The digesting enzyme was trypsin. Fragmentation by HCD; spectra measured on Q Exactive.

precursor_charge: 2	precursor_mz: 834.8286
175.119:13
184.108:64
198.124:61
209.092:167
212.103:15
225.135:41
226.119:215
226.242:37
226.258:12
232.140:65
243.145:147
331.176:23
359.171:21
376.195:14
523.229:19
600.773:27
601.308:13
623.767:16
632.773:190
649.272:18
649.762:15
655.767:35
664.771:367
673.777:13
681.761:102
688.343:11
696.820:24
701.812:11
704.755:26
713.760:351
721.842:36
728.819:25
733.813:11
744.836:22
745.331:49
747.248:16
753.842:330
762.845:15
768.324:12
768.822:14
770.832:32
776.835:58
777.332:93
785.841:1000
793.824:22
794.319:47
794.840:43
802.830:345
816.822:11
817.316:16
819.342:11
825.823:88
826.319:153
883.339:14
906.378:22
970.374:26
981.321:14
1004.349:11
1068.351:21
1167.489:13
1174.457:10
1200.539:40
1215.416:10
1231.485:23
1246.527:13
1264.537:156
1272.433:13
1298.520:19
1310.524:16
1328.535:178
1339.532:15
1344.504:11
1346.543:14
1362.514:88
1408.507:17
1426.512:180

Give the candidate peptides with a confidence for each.
NKPGGFSSM[Oxidation]GS[Phospho]M[Oxidation]GSGR
P(correct): 0.95

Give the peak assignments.
y1 at 175.12, internal PGG at 212.10, b2-H2O at 225.14, b2-NH3 at 226.12, y2 at 232.14, b2 at 243.15, y4-NH3 at 359.17, y4 at 376.20, y5 at 523.23, b6 at 601.31, y7-H3PO4 at 649.27, y14-H3PO4++ at 664.77, y14-CH4SO++ at 681.76, b7 at 688.34, y14-H2O++ at 704.76, y14++ at 713.76, y15-H3PO4++ at 728.82, y7 at 747.25, parent-H3PO4++ at 785.84, parent-CH4SO++ at 802.83, parent-H2O++ at 825.82, parent-NH3++ at 826.32, y9-H3PO4 at 883.34, y10-H3PO4 at 970.37, y9 at 981.32, y10-CH4SO at 1004.35, y10 at 1068.35, y12-H3PO4 at 1174.46, y11 at 1215.42, y13-H3PO4 at 1231.49, y12 at 1272.43, y14-H3PO4 at 1328.54, b14-H3PO4 at 1339.53, y14-CH4SO at 1362.51, y14-H2O at 1408.51, y14 at 1426.51

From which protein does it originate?
Coatomer subunit delta (At5g05010, Q93Y22), residues 174 to 189 (not unique: other genes encoding it, 1).

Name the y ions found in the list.
y1, y2, y4, y5, y7, y9, y10, y11, y12 and y14.

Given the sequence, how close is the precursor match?
We calculate m/z 834.8289, so the error is -0.4 ppm.